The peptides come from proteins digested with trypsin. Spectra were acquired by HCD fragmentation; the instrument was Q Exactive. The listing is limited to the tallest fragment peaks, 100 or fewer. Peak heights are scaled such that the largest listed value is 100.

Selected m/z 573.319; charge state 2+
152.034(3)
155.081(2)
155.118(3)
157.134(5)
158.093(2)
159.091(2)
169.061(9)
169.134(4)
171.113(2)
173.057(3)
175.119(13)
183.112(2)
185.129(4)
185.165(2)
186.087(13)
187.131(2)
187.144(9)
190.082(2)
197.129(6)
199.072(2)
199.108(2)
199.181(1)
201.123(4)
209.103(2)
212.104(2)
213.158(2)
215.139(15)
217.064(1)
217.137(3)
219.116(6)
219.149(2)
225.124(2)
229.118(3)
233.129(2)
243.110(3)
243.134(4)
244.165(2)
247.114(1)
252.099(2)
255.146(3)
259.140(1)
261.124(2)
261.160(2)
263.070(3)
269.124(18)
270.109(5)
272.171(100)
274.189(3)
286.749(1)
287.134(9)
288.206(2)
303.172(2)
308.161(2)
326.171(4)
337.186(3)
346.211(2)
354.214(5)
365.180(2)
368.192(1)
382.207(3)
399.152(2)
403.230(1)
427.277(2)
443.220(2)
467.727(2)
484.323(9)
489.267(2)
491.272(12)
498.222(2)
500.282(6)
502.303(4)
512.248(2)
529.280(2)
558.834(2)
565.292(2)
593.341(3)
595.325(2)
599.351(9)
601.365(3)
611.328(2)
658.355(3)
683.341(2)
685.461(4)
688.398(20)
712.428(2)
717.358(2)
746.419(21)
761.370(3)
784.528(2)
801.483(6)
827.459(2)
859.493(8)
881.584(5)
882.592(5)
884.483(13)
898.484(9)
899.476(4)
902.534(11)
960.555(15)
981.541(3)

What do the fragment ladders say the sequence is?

The precursor m/z of 573.319 at charge 2+ translates to a neutral mass of 1144.623 Da.

y series read C-terminus first; origin at water plus a proton (19.018):
y1 175.119: +156.101 = R
y2 272.171: +97.052 = P
y4 500.282: +228.111 = a gap consistent with D + L/I, or E + V, or M + P
y5 599.351: +99.069 = V
y6 746.419: +147.068 = F
y8 960.555: +214.136 = a gap consistent with L/I + T
The last y ion falls 185.08 short of MH+, which corresponds to a gap consistent with A + N, or G + Q

b ladder (N-terminus first), start = proton (1.007):
b2 186.087: +185.080 = a gap consistent with A + N, or G + Q
b3 287.134: +101.047 = T

Between the cleavages of b 287.134 and y 746.419, by the precursor mass: 113.08 = L/I

Partial sequence: <185.080>TLFV<228.111>PR. Read L as L or I.

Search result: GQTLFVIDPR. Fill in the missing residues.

GQ weighs 185.080, for the gap of 185.080.
ID weighs 228.111, for the gap of 228.111.
The peptide's calculated mass is 1144.624 Da.

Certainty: 0.99
Peaks accounted for:
- 175.119: y(1)+
- 272.171: y(2)+
- 500.282: y(4)+
- 599.351: y(5)+
- 746.419: y(6)+
- 960.555: y(8)+
- 186.087: b(2)+
- 287.134: b(3)+
- 255.146: y(2)-NH3+
- 169.061: b(2)-NH3+
- 269.124: b(3)-H2O+
- 270.109: b(3)-NH3+
- 382.207: b(4)-H2O+
- 529.280: b(5)-H2O+
- 158.093: a(2)+
- 259.140: a(3)+
- 185.165: internal-VI-CO
- 187.144: internal-TL-CO
- 197.129: internal-TL-H2O
- 201.123: internal-ID-CO
- 213.158: internal-VI
- 215.139: internal-TL
- 229.118: internal-ID
- 261.160: internal-LF
- 326.171: internal-IDP
Likely co-fragmented peptide: EITISVVEVR, 2+, precursor 572.83. Ions: b(2)+ 243.134, y(2)+ 274.189, y(3)+ 403.230, y(5)+ 601.365, y(6)+ 688.398, y(7)+ 801.483, y(8)+ 902.534